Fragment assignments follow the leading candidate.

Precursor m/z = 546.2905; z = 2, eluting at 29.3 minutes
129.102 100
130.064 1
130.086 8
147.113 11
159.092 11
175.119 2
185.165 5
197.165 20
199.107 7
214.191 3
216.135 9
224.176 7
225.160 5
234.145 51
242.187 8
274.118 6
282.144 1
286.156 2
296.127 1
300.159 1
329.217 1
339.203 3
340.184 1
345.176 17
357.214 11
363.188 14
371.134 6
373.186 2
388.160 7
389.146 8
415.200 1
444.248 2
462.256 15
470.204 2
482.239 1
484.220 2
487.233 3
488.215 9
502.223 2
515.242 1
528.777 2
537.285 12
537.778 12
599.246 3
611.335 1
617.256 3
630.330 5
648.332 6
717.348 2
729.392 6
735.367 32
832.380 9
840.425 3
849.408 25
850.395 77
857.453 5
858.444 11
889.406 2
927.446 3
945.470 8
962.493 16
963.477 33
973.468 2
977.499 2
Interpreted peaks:
147.113  y1 +K
234.145  y2 +S
363.188  y3 +E
462.256  y4 +V
648.332  y5 +W
735.367  y6 +S
850.395  y7 +N[Deamidated]
963.477  y8 +I
482.239  y8 2+
242.187  b2 +KI
357.214  b3 +N[Deamidated]
444.248  b4 +S
630.330  b5 +W
729.392  b6 +V
858.444  b7 +E
945.470  b8 +S
129.102  y1-H2O
130.086  y1-NH3
216.135  y2-H2O
345.176  y3-H2O
717.348  y6-H2O
832.380  y7-H2O
224.176  b2-H2O
225.160  b2-NH3
339.203  b3-H2O
340.184  b3-NH3
840.425  b7-H2O
927.446  b8-H2O
214.191  a2
329.217  a3
537.285  precursor-H2O 2+
537.778  precursor-NH3 2+
274.118  internal SW
286.156  internal WV
371.134  internal N[Deamidated]SW-H2O
373.186  internal SWV
389.146  internal N[Deamidated]SW
415.200  internal WVE
488.215  internal N[Deamidated]SWV
159.092  immonium W
Leading candidate: KIN[Deamidated]SWVESK - confident
Formula: C49H78N12O16; Monoisotopic mass: 1090.5659 Da; Error: +0.5 ppm; Matched intensity: 82%; Cleavages seen: 8 of 8; Protein: Serpin B13 (SERPINB13, Q9UIV8); Protein's organism: Homo sapiens; Stretches of unproven order: none

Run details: Taxon: Homo sapiens. Proteolytic enzyme: trypsin. Ion dissociation was performed by HCD.